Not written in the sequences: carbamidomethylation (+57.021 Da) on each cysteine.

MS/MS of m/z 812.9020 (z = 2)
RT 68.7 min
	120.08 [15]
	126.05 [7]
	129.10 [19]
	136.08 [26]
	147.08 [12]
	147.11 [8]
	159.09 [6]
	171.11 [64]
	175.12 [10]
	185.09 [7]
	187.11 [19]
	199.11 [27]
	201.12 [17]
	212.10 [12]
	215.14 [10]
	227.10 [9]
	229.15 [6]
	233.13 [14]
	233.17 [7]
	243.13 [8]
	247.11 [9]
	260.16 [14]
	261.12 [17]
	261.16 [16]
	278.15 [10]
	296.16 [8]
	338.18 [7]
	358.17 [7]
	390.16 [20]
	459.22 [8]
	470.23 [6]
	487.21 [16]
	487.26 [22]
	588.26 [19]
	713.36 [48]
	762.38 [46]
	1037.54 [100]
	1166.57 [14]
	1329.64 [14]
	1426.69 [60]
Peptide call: TPPYEPNIPEPNTR
Estimated confidence: firm, 99%
Chemical formula: C72H109N19O24; Theoretical neutral mass: 1623.7893 Da; Source protein: LOC567531 protein (LOC567531, B3DJG6); Position in protein: 33-46; Taxon: Danio rerio; Stretches of unproven order: P6-I8, P9-E10, P11-T13
Labelled peaks:
	120.08 [15] <n/a>
	126.05 [7] <n/a>
	129.10 [19] <n/a>
	136.08 [26] <immonium Y>
	147.08 [12] <n/a>
	147.11 [8] <n/a>
	159.09 [6] <n/a>
	171.11 [64] <a2>
	175.12 [10] <y1>
	185.09 [7] <n/a>
	187.11 [19] <n/a>
	199.11 [27] <b2>
	201.12 [17] <n/a>
	212.10 [12] <int. PN>
	215.14 [10] <n/a>
	227.10 [9] <int. EP>
	229.15 [6] <n/a>
	233.13 [14] <int. PY-CO>
	233.17 [7] <n/a>
	243.13 [8] <n/a>
	247.11 [9] <n/a>
	260.16 [14] <n/a>
	261.12 [17] <int. PY>
	261.16 [16] <n/a>
	278.15 [10] <b3-H2O>
	296.16 [8] <b3>
	338.18 [7] <n/a>
	358.17 [7] <int. PPY>
	390.16 [20] <int. PYE>
	459.22 [8] <b4>
	470.23 [6] <y4-NH3>
	487.21 [16] <int. PPYE>
	487.26 [22] <y4>
	588.26 [19] <b5>
	713.36 [48] <y6>
	762.38 [46] <y13 2+>
	1037.54 [100] <y9>
	1166.57 [14] <y10>
	1329.64 [14] <y11>
	1426.69 [60] <y12>

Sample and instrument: The analysed material came from Danio rerio. Sample details: material: whole larvae; time: 6 days post fertilization. Proteins were proteolysed with trypsin. Instrument of acquisition: Q Exactive.